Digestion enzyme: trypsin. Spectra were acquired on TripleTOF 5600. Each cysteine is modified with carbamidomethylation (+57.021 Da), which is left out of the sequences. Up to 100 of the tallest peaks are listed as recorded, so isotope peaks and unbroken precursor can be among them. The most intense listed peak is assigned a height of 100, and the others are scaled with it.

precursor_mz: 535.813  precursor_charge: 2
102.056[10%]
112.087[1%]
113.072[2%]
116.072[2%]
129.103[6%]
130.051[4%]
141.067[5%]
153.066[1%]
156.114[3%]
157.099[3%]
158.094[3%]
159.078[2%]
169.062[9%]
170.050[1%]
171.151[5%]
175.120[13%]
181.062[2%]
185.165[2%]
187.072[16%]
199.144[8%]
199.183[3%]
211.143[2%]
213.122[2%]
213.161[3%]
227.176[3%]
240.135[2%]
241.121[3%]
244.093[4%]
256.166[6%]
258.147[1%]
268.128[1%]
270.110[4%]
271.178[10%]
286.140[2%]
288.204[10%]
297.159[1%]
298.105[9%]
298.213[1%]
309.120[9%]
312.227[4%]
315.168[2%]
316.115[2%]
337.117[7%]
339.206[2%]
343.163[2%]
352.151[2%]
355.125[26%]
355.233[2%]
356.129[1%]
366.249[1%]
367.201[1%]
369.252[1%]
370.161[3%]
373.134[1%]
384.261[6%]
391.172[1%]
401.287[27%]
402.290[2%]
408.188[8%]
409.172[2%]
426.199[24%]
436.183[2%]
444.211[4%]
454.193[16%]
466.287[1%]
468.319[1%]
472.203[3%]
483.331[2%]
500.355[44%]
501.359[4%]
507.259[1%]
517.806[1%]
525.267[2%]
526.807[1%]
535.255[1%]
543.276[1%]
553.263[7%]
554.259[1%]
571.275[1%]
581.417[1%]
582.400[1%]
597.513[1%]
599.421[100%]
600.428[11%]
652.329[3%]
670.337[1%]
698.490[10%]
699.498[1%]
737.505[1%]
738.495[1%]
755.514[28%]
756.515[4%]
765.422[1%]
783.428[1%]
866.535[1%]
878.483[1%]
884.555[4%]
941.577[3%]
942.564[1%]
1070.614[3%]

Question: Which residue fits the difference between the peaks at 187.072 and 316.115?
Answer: Difference 129.043, in line with glutamate (E) (residue mass 129.043).

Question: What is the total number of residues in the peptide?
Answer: Length: 10 residues.

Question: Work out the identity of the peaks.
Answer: a_1+ 102.056 | immonium R-NH3 112.087 | y_1-NH3+ 158.094 | a_2+ 159.078 | b_2-H2O+ 169.062 | internal VV-CO 171.151 | y_1+ 175.120 | internal VL-CO 185.165 | b_2+ 187.072 | internal VV 199.144 | internal VL 213.161 | internal LL 227.176 | internal GEG 244.093 | internal GVV 256.166 | internal EGV-H2O 268.128 | y_2-NH3+ 271.178 | internal EGV 286.140 | y_2+ 288.204 | b_3-H2O+ 298.105 | internal VVV 298.213 | internal VVL 312.227 | b_3+ 316.115 | internal GEGV 343.163 | b_4-H2O+ 355.125 | internal GVVV 355.233 | b_4-H2O+ M+1 356.129 | b_4+ 373.134 | y_3-NH3+ 384.261 | y_3+ 401.287 | y_3+ M+1 402.290 | a_5+ 444.211 | b_5-H2O+ 454.193 | b_5+ 472.203 | y_4-NH3+ 483.331 | y_4+ 500.355 | y_4+ M+1 501.359 | prec-H2O++ 526.807 | a_6+ 543.276 | b_6-H2O+ 553.263 | b_6+ 571.275 | y_5-NH3+ 582.400 | y_5+ 599.421 | y_5+ M+1 600.428 | b_7-H2O+ 652.329 | b_7+ 670.337 | y_6+ 698.490 | y_6+ M+1 699.498 | y_7-NH3+ 738.495 | y_7+ 755.514 | y_7+ M+1 756.515 | b_8-H2O+ 765.422 | b_8+ 783.428 | y_8-H2O+ 866.535 | b_9-H2O+ 878.483 | y_8+ 884.555 | y_9+ 941.577 | prec+ 1070.614

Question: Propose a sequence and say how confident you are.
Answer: EGEGVVVLLR (0.99)

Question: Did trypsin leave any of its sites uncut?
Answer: None were missed.

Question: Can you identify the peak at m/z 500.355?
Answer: m/z 500.355 = y_4+; the last 4 residues (VLLR), charge 1+.

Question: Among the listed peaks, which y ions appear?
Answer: y1, y2, y3, y4, y5, y6, y7, y8 and y9.